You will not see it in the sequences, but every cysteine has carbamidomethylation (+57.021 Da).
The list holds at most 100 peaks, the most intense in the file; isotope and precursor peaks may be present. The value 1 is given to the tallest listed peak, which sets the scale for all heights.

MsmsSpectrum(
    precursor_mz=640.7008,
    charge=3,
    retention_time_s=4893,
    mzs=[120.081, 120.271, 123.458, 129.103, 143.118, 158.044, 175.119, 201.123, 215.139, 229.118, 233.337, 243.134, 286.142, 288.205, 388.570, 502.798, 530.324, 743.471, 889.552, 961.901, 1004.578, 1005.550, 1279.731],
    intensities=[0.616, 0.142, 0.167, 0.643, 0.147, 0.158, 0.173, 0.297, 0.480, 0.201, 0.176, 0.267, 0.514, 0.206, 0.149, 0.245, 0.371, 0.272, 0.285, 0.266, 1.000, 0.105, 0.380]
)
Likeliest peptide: IEGIDIFKDFLVLELR, high, 90%
Mods: none
Calculated mass: 1919.0768 Da
Precursor error: +2.0 ppm
Explained intensity: 69%
Backbone bonds with an ion: 7 of 15
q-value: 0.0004
Neutral mass: 1919.081 Da
Order taken from the database: I1-E2, G3-I6, F7-K8, F10-V12, L13-E14
Interpreted peaks:
120.081  F immonium
175.119  y1
201.123  ID-28 internal
215.139  a2
229.118  ID internal
243.134  b2
286.142  GID internal
288.205  y2
502.798  y8^2
530.324  y4
889.552  y7
1004.578  y8
1279.731  y10

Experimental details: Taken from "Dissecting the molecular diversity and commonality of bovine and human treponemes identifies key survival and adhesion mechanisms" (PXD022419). Sample details: organism: Treponema pedis; material: cell pellet. Digestion protease: trypsin. Run on Q Exactive.